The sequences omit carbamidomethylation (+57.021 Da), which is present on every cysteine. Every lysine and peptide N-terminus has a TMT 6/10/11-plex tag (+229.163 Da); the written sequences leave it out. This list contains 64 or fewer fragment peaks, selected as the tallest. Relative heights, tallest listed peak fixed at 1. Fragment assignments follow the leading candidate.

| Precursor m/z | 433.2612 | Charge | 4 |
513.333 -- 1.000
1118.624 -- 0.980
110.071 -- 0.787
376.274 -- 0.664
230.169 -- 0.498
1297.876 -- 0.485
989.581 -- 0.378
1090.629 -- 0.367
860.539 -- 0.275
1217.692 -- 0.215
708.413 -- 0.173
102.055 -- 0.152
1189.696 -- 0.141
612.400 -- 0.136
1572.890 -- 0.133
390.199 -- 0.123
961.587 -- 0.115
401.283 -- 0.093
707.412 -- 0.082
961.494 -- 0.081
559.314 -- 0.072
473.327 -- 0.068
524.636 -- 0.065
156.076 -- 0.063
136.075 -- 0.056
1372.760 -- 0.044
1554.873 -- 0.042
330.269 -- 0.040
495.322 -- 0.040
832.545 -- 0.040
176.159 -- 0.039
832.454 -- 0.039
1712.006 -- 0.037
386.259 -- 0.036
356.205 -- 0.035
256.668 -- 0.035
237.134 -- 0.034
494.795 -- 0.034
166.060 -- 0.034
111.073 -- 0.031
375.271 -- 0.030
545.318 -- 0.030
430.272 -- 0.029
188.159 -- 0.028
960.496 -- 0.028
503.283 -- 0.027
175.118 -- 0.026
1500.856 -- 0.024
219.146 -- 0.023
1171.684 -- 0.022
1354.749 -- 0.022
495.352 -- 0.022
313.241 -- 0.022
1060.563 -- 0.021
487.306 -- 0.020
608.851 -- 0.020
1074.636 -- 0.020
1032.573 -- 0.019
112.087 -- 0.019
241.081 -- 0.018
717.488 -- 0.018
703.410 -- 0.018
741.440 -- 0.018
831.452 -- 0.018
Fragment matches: y1 at 376.274; y2 at 513.333; y3 at 612.400; y4 at 741.440; b1 at 390.199; b2 at 503.283; b3 at 860.539; b4 at 989.581; b5 at 1118.624; b6 at 1217.692; b7 at 1354.749; y2-H2O at 495.322; a3 at 832.545; a4 at 961.587; a5 at 1090.629; a6 at 1189.696; internal VH at 237.134; internal KE at 487.306; imm. E at 102.055; imm. H at 110.071; whole tag at 230.169; imm. H+i at 111.073
Proposed sequence: CLKEEVHK
Confidence in the match: 99%
Also possible: nothing close
Formula: C68[13C]12H135N16[15N]3O20S | Bond coverage: 7 of 7 | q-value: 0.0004 | Protein's organism: Nematostella vectensis

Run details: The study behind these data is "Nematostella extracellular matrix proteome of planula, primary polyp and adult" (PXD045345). The sample material stems from Nematostella vectensis. The sample: material: decellularized mesoglea (extracellular matrix). Cleavage enzyme: trypsin. Acquired on Q Exactive.